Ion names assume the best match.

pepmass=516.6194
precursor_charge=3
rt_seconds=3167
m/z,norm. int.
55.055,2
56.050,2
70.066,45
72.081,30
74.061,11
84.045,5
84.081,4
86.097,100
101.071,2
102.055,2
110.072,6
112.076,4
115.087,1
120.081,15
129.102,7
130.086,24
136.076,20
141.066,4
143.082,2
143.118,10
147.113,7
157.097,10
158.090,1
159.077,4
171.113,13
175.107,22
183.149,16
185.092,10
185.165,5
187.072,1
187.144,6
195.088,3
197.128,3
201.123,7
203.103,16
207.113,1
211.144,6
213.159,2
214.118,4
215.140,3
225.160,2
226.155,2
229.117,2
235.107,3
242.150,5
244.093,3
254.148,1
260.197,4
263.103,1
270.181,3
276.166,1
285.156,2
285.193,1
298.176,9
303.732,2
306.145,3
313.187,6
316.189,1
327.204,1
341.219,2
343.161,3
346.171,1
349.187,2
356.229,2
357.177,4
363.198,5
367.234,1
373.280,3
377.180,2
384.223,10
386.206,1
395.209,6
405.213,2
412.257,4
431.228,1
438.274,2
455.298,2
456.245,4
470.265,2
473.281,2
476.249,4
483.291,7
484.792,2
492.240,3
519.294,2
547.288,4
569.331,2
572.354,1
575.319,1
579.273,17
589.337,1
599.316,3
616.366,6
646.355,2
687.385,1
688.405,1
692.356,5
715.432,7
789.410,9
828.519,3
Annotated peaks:
86.10 Imm-L/I
70.07 Imm-P
72.08 Imm-V
136.08 Imm-Y
579.27 y5
183.15 int(LP-CO)
171.11 b2
74.06 Imm-T
143.12 a2
789.41 y7
298.18 int(PLS)
483.29 b6
201.12 int(LS)
313.19 int(AVAA)
211.14 int(LP)
395.21 y7^2
692.36 y6
363.20 y3
242.15 int(AVA)
84.05 Imm-E-H2O
214.12 int(AAA)
412.26 b5
235.11 int(AY)
492.24 y4
306.15 int(AAY)
270.18 b3
377.18 int(AAAY)
102.06 Imm-E
646.36 b7
341.22 b4
455.30 a6
143.08 int(AA)
115.09 int(AA-CO)
207.11 int(AY-CO)
346.17 y3-NH3
386.21 y7-H2O^2
276.17 y2
158.09 y1-NH3
Peptide: VAVAAAYLPLSESTR, 99%
Chemical formula: C69H114N18O22
Calculated mass: 1546.8355 Da
Bonds covered: 12 of 14
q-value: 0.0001
Precursor neutral mass: 1546.836 Da
Order taken from the database: V1-A2, T14-R15
Likely interfering peptide: TTLVNELLK (2+, m/z 515.81): y1 147.11, b2 203.10, y2 260.20, y3 373.28, y5 616.37, y6 715.43, y7 828.52

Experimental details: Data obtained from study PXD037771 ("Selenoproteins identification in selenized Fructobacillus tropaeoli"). Organism: Fructobacillus tropaeoli. Sample details: strain: CRL 2034; material: cell-free extract; medium: MRSf; time: 24 h growth; extract: size-exclusion chromatography selenium peak fraction, trypsin digest. Digested with trypsin. The fragmentation method was HCD, and the measurements were made on Q Exactive HF.